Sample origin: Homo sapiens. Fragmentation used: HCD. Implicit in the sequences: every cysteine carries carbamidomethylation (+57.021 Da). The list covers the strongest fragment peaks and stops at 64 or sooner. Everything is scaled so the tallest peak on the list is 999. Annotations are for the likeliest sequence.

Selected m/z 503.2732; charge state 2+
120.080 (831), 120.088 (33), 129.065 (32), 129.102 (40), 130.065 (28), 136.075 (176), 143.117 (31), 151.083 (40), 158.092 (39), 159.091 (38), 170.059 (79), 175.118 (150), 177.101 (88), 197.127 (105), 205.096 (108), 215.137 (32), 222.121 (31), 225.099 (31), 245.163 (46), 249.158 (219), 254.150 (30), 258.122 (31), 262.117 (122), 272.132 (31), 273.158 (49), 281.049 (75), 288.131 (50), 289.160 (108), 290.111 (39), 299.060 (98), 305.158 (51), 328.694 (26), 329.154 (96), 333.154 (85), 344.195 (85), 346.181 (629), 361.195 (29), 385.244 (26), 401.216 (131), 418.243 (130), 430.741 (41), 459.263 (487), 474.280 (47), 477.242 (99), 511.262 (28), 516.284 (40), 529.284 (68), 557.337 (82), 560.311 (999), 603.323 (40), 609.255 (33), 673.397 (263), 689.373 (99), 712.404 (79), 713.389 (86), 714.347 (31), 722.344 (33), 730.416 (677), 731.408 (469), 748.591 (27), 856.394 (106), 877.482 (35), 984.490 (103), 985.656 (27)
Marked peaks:
mz,ion
175.118,y1
289.160,y3
346.181,y4
459.263,y5
560.311,y6
673.397,y7
730.416,y8
877.482,y9
129.065,b2
333.154,b4
158.092,y1-NH3
272.132,y3-NH3
329.154,y4-NH3
712.404,y8-H2O
713.389,y8-NH3
258.122,b3-H2O
305.158,a4
177.101,int. GF-CO
197.127,int. LT-H2O
205.096,int. GF
215.137,int. LT
262.117,int. GFG
385.244,int. GLTL
120.080,imm F
Proposed sequence: AGFGLTLGGGR, confident, 99%
Modified residues: none
Chemical formula: C44H72N14O13
Calculated mass: 1004.5403 Da
Precursor mass error: -8.4 ppm
Order not fixed by the main ion series: A1-G2